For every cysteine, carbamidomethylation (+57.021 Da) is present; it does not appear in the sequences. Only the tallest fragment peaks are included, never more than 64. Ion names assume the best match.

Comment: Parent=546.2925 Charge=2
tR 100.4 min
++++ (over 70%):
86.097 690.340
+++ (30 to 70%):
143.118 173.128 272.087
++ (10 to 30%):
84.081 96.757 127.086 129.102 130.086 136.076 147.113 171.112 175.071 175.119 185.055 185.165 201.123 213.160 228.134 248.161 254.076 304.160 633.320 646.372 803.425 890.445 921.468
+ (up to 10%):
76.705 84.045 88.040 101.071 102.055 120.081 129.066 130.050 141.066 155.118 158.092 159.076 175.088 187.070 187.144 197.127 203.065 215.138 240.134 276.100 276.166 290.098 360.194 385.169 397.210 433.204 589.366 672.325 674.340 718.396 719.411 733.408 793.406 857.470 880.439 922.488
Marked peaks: 147.113 is y(1) +K; 248.161 is y(2) +T; 646.372 is y(6); 793.406 is y(7) +M[+15.9949]; 397.210 is y(7)(2+); 921.468 is y(9) +GA; 171.112 is b(2) +VA; 228.134 is b(3) +G; 129.102 is y(1)-H2O; 130.086 is y(1)-NH3; 857.470 is y(9)-CH4SO; 143.118 is a(2); 276.100 is internal-GAM[+15.9949]; 84.045 is imm(E-H2O); 84.081 is imm(K-NH3); 86.097 is imm(L/I); 102.055 is imm(E)
Proposed peptide: VAGAM[+15.9949]VGELTK - secure
Calculated monoisotopic mass: 1090.5692 Da | Share of listed intensity explained: 37% | Backbone bonds with an ion: 6 of 10 | Protein: Lipase domain-containing protein (TRIADDRAFT_57870, B3S1S7) | Observed mass: 1090.570 Da | Order not shown by the fragments: V1-A2, V6-L9

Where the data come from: Source species: Trichoplax sp. H2. The sample was digested using trypsin. The spectra come from Q Exactive, and fragmentation was by HCD.